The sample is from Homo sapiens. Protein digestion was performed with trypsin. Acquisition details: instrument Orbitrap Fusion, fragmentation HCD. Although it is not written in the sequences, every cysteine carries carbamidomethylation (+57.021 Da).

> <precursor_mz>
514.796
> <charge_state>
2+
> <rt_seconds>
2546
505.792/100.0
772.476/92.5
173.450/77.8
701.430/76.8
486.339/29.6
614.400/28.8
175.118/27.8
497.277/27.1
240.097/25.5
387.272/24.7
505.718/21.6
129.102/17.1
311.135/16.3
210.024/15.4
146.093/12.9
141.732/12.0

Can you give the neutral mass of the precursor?
1027.577 Da; that is (m/z − 1.00728) times 2.

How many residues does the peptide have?
It has 9 residues.

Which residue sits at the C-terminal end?
R = arginine.

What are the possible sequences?
  QQASQVLVR (prob. 0.99)

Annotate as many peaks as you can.
175.118 -> y1, 240.097 -> b2-NH3, 311.135 -> b3-NH3, 387.272 -> y3, 486.339 -> y4, 505.792 -> p-H2O++, 614.400 -> y5, 701.430 -> y6, 772.476 -> y7